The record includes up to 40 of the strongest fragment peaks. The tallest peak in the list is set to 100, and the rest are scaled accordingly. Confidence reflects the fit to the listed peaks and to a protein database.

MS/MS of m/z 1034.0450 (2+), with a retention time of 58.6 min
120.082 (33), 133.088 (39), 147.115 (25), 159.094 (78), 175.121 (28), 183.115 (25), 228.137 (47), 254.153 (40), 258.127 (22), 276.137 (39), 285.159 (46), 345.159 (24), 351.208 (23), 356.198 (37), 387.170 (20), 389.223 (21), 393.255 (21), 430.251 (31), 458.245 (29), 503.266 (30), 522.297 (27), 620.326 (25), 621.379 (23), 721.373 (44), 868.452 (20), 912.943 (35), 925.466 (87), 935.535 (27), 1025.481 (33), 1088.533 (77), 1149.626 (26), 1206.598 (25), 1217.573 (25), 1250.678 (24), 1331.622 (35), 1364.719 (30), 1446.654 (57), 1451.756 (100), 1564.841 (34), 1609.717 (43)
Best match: VQGAFISNTDVTNVVEFVK
Probability correct: 90%
PTMs: none
Elemental formula: C93H147N23O30
Calculated mass: 2066.0684 Da
Backbone bonds with an ion: 12 of 18
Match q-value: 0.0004
Order not shown by the fragments: V1-Q2, D10-V11, T12-V15, F17-V18
Matched peaks: 120.082 is imm(F), 147.115 is y1, 228.137 is b2, 276.137 is int GAF, 285.159 is b3, 356.198 is b4, 389.223 is int GAFI, 393.255 is y3, 503.266 is b5, 522.297 is y4, 935.535 is y8, 1149.626 is y10, 1250.678 is y11, 1364.719 is y12, 1451.756 is y13, 1564.841 is y14

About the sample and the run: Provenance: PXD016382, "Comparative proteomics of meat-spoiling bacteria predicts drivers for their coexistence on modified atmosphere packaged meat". Cleaved with trypsin. The fragmentation method was HCD, and the measurements were made on Q Exactive HF-X.